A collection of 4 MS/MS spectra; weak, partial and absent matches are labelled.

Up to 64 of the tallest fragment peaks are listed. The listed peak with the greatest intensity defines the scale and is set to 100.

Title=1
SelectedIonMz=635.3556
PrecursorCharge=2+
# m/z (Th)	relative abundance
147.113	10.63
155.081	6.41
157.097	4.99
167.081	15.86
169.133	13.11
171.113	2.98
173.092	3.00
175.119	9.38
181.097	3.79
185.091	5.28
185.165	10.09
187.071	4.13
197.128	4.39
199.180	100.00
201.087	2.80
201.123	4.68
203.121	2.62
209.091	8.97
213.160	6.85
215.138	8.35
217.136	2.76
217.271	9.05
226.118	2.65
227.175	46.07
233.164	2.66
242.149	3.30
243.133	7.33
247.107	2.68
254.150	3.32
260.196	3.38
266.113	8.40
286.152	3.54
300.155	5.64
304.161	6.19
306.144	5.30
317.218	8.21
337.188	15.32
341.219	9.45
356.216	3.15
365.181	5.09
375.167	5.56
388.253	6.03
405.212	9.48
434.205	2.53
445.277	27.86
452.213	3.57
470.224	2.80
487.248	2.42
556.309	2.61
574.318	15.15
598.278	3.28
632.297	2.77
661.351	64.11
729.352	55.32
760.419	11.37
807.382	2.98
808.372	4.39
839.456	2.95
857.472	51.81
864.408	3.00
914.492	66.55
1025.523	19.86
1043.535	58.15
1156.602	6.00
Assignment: unassigned

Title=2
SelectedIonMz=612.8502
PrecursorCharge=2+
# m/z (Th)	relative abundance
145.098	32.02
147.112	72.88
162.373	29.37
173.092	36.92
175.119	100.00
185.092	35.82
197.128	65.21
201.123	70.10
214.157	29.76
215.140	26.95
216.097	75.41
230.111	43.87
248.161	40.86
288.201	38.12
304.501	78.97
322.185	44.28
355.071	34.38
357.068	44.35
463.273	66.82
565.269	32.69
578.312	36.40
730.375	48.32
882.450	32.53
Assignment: unassigned

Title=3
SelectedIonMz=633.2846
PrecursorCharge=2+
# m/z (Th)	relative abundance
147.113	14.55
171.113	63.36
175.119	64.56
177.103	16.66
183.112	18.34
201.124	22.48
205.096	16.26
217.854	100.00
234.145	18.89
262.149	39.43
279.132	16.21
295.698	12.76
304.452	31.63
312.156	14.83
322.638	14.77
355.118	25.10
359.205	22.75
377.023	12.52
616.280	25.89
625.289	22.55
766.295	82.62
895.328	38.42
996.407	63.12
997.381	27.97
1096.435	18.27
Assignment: none found

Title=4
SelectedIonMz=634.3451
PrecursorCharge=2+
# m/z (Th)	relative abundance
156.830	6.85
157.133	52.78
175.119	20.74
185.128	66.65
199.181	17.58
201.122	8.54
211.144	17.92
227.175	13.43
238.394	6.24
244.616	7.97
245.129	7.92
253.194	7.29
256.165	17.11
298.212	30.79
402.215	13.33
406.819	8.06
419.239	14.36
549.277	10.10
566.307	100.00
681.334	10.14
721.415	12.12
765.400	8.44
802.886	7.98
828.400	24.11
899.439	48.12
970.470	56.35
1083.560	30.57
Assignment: no peptide assigned

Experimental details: Material from Homo sapiens was analysed. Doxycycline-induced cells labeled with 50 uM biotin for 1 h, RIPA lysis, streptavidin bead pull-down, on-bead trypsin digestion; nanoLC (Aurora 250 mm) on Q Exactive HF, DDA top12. The peptides result from digestion with trypsin. Instrument for these spectra: Q Exactive HF. Fragments with a clear isotope pattern were recalculated as singly charged ions.